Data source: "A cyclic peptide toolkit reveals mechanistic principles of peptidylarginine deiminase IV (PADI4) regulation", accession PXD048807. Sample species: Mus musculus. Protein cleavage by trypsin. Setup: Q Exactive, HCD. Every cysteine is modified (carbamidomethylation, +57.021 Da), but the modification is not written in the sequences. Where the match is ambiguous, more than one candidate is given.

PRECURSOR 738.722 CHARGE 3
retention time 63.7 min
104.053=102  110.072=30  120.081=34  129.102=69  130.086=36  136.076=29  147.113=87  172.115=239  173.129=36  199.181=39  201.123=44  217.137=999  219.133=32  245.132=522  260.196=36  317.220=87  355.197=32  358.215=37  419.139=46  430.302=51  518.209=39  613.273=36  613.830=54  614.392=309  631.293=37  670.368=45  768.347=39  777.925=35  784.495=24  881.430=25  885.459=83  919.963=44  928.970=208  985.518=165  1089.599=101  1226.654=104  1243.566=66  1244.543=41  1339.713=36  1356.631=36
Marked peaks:
- 147.11: y1
- 260.20: y2
- 317.22: y3
- 430.30: y4
- 614.39: y6
- 784.50: y8
- 1089.60: y10
- 1226.65: y11
- 613.83: y11^2
- 670.37: y12^2
- 885.46: y16^2
- 928.97: y17^2
- 985.52: y18^2
- 245.13: b2
- 358.22: b3
- 129.10: y1-H2O
- 130.09: y1-NH3
- 919.96: y17-H2O^2
- 217.14: a2
- 173.13: int. IS-CO
- 201.12: int. IS
- 355.20: int. AVPS
- 419.14: int. SSED
- 104.05: immonium M
- 110.07: immonium H
Sequence: MLISSEDVLHSW(diox)AVPSLGLK
Conf.: 85%
Theoretical neutral mass: 2213.1402 Da
Explained intensity: 81%
Cleavages seen: 12 of 19
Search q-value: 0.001
Precursor neutral mass: 2213.144 Da
Order not fixed by the main ion series: M1-L2, S5-V8, S11-W12, A13-V14, P15-S16